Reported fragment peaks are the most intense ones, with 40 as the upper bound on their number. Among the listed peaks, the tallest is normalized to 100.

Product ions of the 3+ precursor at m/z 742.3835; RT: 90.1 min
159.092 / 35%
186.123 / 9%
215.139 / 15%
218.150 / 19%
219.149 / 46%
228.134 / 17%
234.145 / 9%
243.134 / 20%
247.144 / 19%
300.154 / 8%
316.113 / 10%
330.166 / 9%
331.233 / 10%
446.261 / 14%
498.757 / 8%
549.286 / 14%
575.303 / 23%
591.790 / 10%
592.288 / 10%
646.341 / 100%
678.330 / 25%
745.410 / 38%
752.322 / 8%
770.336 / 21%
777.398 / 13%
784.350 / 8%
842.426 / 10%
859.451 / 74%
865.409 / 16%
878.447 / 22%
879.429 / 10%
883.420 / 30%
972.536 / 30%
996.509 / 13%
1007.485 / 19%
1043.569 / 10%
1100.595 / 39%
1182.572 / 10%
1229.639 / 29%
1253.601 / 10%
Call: VFGSYSELIEGALNVAEDIAK
Estimated confidence: 0.99
Theoretical neutral mass: 2224.1263 Da | Precursor mass error: +1.1 ppm | Protein's organism: Psylliodes chrysocephalus
Marked peaks: 215.14 is int(EL-CO), 218.15 is y2, 219.15 is a2, 228.13 is int(LN), 243.13 is int(EL), 247.14 is b2, 300.15 is int(IEG), 316.11 is int(AED), 330.17 is int(SEL), 331.23 is y3, 446.26 is y4, 575.30 is y5, 646.34 is y6, 745.41 is y7, 752.32 is b7-H2O, 770.34 is b7, 842.43 is y8-NH3, 859.45 is y8, 865.41 is b8-H2O, 883.42 is b8, 972.54 is y9, 996.51 is b9, 1043.57 is y10, 1100.60 is y11, 1182.57 is b11, 1229.64 is y12, 1253.60 is b12

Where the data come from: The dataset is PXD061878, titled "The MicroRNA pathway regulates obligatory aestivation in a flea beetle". The sample was obtained from Psylliodes chrysocephalus. The proteins had been digested by trypsin. Peptides were fragmented with HCD and the spectra were recorded on Q Exactive.